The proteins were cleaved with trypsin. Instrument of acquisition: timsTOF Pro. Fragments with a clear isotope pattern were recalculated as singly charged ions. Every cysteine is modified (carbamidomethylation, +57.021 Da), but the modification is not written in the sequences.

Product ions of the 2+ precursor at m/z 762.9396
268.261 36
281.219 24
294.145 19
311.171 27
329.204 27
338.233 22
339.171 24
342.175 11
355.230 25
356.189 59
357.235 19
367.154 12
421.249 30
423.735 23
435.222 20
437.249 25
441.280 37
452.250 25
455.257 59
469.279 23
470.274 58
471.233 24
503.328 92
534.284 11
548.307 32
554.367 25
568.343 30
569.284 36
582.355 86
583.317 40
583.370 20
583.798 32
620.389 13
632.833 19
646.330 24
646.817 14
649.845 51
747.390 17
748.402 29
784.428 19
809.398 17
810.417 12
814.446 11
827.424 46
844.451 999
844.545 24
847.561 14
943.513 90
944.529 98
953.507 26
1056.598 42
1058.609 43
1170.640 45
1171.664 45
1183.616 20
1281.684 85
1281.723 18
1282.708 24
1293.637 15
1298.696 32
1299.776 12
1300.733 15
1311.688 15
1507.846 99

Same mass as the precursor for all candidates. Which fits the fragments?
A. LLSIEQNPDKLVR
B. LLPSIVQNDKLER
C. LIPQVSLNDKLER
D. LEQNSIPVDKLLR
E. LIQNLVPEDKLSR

Chosen: E (LIQNLVPEDKLSR). Ion types: b and y; matched: 3 for A, 2 for B, 2 for C, 0 for D and 11 for E.

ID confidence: secure, 99%
Assigned peaks:
355.230 b3+
356.189 internal-IQN
441.280 a4+
452.250 b4-NH3+
455.257 internal-QNLV
469.279 b4+
503.328 y4+
582.355 b5+
649.845 y11++
747.390 y6+
827.424 y7-NH3+
844.451 y7+
943.513 y8+
1056.598 y9+
1170.640 y10+
1281.684 y11-NH3+
1298.696 y11+